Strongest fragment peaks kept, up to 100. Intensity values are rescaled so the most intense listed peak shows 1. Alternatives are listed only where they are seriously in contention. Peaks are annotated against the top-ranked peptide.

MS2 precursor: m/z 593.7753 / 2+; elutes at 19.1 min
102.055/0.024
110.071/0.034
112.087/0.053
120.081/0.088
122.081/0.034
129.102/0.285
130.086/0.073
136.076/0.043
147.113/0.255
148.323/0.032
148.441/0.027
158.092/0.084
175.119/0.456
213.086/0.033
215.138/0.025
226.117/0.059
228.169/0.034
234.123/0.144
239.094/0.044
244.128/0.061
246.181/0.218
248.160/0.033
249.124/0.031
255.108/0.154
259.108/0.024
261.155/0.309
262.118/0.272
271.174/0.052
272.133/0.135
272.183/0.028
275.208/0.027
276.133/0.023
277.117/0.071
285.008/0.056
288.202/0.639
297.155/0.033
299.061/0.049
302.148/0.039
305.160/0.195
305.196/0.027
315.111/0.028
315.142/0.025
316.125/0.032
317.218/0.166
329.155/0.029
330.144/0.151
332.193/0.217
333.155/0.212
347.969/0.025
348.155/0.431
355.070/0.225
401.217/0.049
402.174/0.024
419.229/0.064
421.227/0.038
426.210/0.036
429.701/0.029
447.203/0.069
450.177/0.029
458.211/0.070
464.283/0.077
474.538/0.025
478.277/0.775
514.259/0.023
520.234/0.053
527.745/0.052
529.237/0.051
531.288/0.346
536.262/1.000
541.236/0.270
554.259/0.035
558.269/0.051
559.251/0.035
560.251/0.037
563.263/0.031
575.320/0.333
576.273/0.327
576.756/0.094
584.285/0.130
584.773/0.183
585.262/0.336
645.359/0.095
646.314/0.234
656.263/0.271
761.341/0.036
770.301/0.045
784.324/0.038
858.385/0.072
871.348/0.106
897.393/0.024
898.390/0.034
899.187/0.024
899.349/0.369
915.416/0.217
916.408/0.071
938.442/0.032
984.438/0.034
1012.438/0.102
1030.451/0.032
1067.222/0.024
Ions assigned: {"imm E": 102.06, "imm R-NH3": 112.09, "y1-NH3": 158.09, "y1": 175.12, "int(PD)": 213.09, "b2-NH3": 255.11, "b5-H2O^2+": 262.12, "y2-NH3": 271.17, "b2": 272.13, "y2": 288.20, "b3": 329.16, "b4": 426.21, "y7^2+": 429.70, "b8^2+": 450.18, "y8^2+": 458.21, "y4-NH3": 514.26, "y9-NH3^2+": 527.75, "y4": 531.29, "y9^2+": 536.26, "b5": 541.24, "p-H2O^2+": 584.77, "p-NH3^2+": 585.26, "y5": 646.31, "b6": 656.26, "y6": 761.34, "b7": 770.30, "a8": 871.35, "y8-NH3": 898.39, "b8": 899.35, "y8": 915.42, "a9": 984.44, "b9": 1012.44}
Call: DRGPDDNELR (firm)
Modified residues: none; Calculated mass: 1185.5374 Da; Precursor mass error: -1.2 ppm; Share of listed intensity explained: 46%; Bond coverage: 9 of 9; Protein's organism: Marchantia polymorpha

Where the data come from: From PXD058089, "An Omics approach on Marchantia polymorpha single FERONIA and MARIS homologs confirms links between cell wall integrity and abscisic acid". The sample derives from Marchantia polymorpha. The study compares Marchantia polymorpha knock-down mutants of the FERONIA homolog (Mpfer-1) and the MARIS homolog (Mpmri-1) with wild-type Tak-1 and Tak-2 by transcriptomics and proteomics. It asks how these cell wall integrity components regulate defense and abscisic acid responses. Sample details: run type: fraction series; material: thallus with rhizoids; pooled conditions: Tak-1, Tak-2, Mpfer-1, Mpmri-1; extract: strong cation exchange fractionation; fraction: SCX fraction 6. Cleaved with trypsin. Which instrument and fragmentation? Q Exactive Plus and HCD.